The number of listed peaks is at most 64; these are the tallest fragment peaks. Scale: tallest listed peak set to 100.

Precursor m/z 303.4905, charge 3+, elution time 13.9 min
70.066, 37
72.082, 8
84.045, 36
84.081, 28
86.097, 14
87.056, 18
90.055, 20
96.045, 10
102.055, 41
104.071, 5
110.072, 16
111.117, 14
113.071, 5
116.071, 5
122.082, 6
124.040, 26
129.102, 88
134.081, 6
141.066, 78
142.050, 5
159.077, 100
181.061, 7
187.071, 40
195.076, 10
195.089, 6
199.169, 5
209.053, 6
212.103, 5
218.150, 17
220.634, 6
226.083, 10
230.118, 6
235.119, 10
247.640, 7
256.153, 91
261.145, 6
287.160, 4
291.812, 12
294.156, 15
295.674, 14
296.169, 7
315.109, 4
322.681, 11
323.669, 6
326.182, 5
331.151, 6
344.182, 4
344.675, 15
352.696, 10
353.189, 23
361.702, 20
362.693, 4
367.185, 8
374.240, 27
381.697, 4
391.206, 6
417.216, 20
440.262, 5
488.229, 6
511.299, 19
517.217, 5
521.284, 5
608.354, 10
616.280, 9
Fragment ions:
m/z 90.055: y1 +A
m/z 218.150: y2 +K
m/z 374.240: y4 +GV
m/z 511.299: y5 +H
m/z 256.153: y5++
m/z 608.354: y6 +P
m/z 361.702: y7++ +N
m/z 187.071: b2 +GE
m/z 247.640: y5-NH3++
m/z 296.169: y6-NH3++
m/z 353.189: y7-NH3++
m/z 417.216: y8-H2O++
m/z 517.217: b5-H2O
m/z 159.077: a2
m/z 195.089: int. HG
m/z 212.103: int. NP
m/z 235.119: int. PH
m/z 294.156: int. HGV
m/z 391.206: int. PHGV
m/z 70.066: imm. P
m/z 72.082: imm. V
m/z 84.045: imm. E-H2O
m/z 84.081: imm. K-NH3
m/z 87.056: imm. N
m/z 102.055: imm. E
m/z 110.072: imm. H
Hits:
1) GENPHGVKA (prob. 0.99)
Calculated mass: 907.4512 Da; Error: -1.7 ppm; Protein: Prolyl 3-hydroxylase 2 (P3H2, Q8IVL5); Taxon: Homo sapiens; Neutral mass: 907.450 Da; Order not shown by the fragments: G1-E2, G6-V7

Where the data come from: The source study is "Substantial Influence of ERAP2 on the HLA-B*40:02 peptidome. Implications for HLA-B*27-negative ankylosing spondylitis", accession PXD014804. organism=Homo sapiens. Experimental condition: strain: HMy2.C1R transfected with HLA-B*40:02; material: B lymphoblastoid cells; extract: HLA class I-bound peptides (W6/32 immunoaffinity, acid elution). Digestion enzyme: none used. These are HCD spectra acquired on Q Exactive.